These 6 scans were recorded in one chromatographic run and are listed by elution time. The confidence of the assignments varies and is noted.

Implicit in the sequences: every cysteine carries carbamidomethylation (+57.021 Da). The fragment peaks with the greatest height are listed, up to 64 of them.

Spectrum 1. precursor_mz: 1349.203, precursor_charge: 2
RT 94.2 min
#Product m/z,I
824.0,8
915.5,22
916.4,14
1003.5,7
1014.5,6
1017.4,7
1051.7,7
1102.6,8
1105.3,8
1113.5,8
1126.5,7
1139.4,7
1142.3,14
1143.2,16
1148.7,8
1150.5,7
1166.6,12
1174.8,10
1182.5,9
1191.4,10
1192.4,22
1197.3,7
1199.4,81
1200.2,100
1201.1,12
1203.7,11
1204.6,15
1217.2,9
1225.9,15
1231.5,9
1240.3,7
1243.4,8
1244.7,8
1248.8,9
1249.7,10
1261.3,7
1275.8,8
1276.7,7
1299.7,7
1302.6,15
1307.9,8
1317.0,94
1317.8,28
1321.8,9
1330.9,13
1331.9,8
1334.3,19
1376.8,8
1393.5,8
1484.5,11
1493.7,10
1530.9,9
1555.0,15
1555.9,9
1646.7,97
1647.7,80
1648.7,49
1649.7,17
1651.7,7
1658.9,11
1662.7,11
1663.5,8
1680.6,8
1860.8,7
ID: M(ox)VSHHN(deam)LTTGATLINEQWLLTTAK via the M+1 peak
Confidence: 0.55
Observed mass: 2696.391 Da (M+1 peak)
Assignments: 1148.7 = b11-H2O, 1166.6 = b11, 1203.7 = y10, 1225.9 = y22++, 1240.3 = b22++, 1249.7 = b12-H2O, 1299.7 = y11-NH3, 1317.0 = y11, 1493.7 = b14, 1530.9 = y13, 1658.9 = y15

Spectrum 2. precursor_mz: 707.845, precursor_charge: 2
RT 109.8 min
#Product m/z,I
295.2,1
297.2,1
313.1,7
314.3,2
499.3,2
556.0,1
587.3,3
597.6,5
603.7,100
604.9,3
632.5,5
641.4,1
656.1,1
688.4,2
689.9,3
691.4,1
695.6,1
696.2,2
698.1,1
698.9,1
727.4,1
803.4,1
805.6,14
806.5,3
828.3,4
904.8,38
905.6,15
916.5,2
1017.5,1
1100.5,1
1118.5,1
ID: LTCLVTDLTTYD
Confidence: 0.90
PTMs: only the fixed ones; Cleavages seen: 5 of 11; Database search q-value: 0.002; Observed mass: 1413.675 Da
Assignments: 297.2 = y2, 499.3 = y4, 587.3 = b5, 688.4 = b6, 828.3 = y7, 916.5 = b8, 1017.5 = b9, 1100.5 = b10-H2O

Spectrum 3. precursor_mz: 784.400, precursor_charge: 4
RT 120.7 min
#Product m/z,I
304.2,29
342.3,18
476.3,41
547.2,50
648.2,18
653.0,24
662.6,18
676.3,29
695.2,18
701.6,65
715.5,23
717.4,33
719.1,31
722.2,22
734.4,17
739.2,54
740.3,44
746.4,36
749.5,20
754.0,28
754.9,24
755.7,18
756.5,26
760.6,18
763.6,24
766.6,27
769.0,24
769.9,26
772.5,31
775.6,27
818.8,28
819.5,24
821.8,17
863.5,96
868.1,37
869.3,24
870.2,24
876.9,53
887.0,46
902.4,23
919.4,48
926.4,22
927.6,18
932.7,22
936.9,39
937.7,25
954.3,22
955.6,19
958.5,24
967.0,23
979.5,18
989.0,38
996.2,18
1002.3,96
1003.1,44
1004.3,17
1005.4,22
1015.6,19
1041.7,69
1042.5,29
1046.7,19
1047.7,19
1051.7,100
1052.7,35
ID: SILQM(ox)SLDHHIVTPLTSLVIENEAGDER via the M+1 peak
Confidence: 0.65
Competing matches: SILQ(deam)M(ox)SLDHHIVTPLTSLVIENEAGDER (prob. 0.10)
Observed mass: 3133.571 Da (M+1 peak)
Assignments for the first candidate: 304.2 = y2, 476.3 = y4, 547.2 = y5, 676.3 = y6, 701.6 = b19+++, 739.2 = b20+++, 746.4 = b13++, 772.5 = b7-NH3, 863.5 = b23+++ or y16-H2O++, 887.0 = b24+++, 919.4 = y8, 1002.3 = b18++, 1041.7 = b9, 1042.5 = b9 isotope, 1051.7 = b19++

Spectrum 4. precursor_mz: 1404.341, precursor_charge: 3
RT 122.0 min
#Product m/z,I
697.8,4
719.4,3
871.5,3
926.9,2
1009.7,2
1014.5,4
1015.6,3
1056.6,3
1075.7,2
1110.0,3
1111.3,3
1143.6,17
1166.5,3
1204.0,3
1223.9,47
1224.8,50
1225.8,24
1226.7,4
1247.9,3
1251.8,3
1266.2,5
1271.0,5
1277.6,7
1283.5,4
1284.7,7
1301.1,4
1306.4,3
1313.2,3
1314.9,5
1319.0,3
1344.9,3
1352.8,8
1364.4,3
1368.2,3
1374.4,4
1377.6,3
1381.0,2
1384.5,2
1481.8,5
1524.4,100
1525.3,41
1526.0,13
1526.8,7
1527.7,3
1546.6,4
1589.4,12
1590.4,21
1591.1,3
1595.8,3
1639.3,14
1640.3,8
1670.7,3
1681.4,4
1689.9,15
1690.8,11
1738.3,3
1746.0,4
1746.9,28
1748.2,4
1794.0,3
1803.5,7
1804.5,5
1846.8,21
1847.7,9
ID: YFAHSILTVSEEEWNTGETYTCVVAHEALPN(deam)RVTER via the M+1 peak
Confidence: 0.55
Competing matches: YFAHSILTVSEEEWN(deam)TGETYTCVVAHEALPNRVTER via the M+1 peak (prob. 0.20); YFAHSILTVSEEEWN(deam)TGETYTCVVAHEALPN(deam)RVTER (prob. 0.10)
Observed mass: 4210.001 Da (M+1 peak)
Assignments for the first candidate: 719.4 = b6, 1014.5 = b9-H2O, 1015.6 = b9-H2O isotope, 1056.6 = y9, 1352.8 = y23++, 1377.6 = b12, 1481.8 = y25++, 1589.4 = y27++, 1639.3 = y28++, 1689.9 = y29++, 1846.8 = y32++

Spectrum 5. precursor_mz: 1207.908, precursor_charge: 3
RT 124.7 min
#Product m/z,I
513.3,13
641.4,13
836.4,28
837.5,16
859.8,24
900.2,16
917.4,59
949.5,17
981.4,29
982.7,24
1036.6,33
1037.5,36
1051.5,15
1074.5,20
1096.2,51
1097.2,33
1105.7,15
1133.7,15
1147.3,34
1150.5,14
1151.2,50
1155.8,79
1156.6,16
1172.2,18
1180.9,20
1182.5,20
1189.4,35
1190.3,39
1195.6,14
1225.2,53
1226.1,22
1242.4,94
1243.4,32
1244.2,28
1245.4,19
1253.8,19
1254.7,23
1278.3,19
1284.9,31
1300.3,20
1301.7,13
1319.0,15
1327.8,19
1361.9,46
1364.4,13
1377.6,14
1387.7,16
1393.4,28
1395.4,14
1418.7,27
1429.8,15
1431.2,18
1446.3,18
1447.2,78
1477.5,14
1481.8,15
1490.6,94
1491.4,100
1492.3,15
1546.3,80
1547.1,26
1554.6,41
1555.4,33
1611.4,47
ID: VDNALQSGNSQ(deam)ESVTEQDSKDSTYSLSSTLTLSK via the M+1 peak
Confidence: 0.90
PTMs: deamidation on Q11; Cleavages seen: 16 of 33; Observed mass: 3620.702 Da (M+1 peak)
Assignments: 513.3 = b5, 641.4 = b6, 836.4 = y8, 837.5 = y8 isotope, 859.8 = y16++, 917.4 = y17++, 949.5 = y9, 981.4 = y18++, 1036.6 = y10, 1096.2 = y20++, 1189.4 = y22++, 1253.8 = y23++, 1327.8 = b25-H2O++, 1361.9 = y25++, 1387.7 = y13, 1393.4 = b26++, 1418.7 = y26++, 1447.2 = y27++, 1481.8 = y28-H2O++, 1490.6 = y28++, 1554.6 = y29++, 1611.4 = y30++

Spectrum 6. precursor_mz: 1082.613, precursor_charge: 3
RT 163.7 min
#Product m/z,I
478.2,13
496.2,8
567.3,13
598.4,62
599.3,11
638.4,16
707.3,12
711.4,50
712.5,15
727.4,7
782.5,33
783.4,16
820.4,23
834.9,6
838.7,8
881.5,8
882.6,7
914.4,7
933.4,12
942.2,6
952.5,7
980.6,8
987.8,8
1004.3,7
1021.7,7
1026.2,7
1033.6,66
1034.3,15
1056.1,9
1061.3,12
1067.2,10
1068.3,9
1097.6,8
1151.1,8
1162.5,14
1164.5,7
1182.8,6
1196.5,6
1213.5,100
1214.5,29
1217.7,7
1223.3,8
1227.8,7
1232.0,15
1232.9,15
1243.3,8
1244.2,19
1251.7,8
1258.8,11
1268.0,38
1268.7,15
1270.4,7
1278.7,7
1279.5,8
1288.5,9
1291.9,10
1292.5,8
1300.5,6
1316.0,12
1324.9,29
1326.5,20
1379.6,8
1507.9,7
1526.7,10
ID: LLVTVAGQVVSLAQ(deam)GQQVTVDGEAVALPVAVGR
Confidence: 0.30
Competing matches: LLVTVAGQVVSLAQGQ(deam)QVTVDGEAVALPVAVGR (prob. 0.20); LLVTVAGQVVSLAQGQQVTVDGEAVALPVAVGR via the M+1 peak (prob. 0.20); LLVTVAGQVVSLAQGQQ(deam)VTVDGEAVALPVAVGR (prob. 0.15)
Observed mass: 3244.817 Da
Assignments for the first candidate: 598.4 = y6, 599.3 = y6 isotope, 711.4 = y7, 712.5 = y7 isotope, 727.4 = y15++, 782.5 = y8 or b8, 838.7 = b17-H2O++, 933.4 = y19++, 952.5 = y10, 980.6 = b10, 1033.6 = y21++, 1251.7 = b13, 1268.0 = b26++, 1324.9 = b27++, 1507.9 = b31++

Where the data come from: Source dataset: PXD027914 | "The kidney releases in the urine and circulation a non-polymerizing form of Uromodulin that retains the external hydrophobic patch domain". Species of origin: Homo sapiens. Conditions of this sample: method: Orbitrap Fusion Lumos, trypsin digest, CID. Digest: trypsin. Dissociation method: CID. Low-resolution MS/MS; allow 0.5 m/z on fragment masses.